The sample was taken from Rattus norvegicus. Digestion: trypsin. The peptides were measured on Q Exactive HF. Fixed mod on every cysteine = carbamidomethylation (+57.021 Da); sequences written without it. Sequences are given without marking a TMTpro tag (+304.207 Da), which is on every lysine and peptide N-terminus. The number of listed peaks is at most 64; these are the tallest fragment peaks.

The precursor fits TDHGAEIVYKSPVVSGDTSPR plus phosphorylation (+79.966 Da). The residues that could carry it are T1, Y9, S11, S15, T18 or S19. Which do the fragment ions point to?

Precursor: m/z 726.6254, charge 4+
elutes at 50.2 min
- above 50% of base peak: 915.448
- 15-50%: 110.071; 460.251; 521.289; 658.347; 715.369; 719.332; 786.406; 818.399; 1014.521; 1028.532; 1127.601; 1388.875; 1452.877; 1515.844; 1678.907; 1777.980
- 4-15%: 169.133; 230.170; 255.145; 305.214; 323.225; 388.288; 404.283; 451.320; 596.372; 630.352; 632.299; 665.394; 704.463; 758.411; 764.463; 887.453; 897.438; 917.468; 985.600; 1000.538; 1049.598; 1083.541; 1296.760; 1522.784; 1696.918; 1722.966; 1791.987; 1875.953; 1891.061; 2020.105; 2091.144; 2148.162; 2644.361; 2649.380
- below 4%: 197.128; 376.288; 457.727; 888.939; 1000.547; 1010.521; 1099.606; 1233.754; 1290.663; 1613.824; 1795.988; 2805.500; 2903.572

The peptide is TDHGAEIVYKS[Phospho]PVVSGDTSPR; the site is S11. It is S11, and not Y9, that fits b9 at 1290.663, y12 at 1613.824 and b10 at 1722.966. What is seen for y7 at 719.332, y8 at 818.399 and y10 at 1014.521 fits S11 and does not fit S15. A fit to y7 at 719.332, y8 at 818.399 and y10 at 1014.521 is obtained with S11 and not with T18.

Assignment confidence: 99%
Marked peaks:
b6	915.45
b7	1028.53
b4	715.37
y13-H3PO4	1678.91
b5	786.41
y10	1014.52
y14-H3PO4	1777.98
b3	658.35
y7	719.33
y8	818.40
b2	521.29
H immonium	110.07
b8	1127.60
y4	460.25
y12-H3PO4	1515.84
a7	1000.54
a6	887.45
y11-H3PO4	1083.54
y16-H3PO4	2020.11
y15-H3PO4	1891.06
b11-H3PO4	1791.99
internal YK	596.37
y18-H3PO4	2148.16
whole tag	305.21
y6	632.30
a3	630.35
b10	1722.97
a5	758.41
y9	917.47
internal PV-CO	169.13
y17-H3PO4	2091.14
y2-NH3	255.15
b6-H2O	897.44
y14	1875.95
internal PV	197.13
a8	1099.61
b9	1290.66
y13^2	888.94
b7-H2O	1010.52
y12	1613.82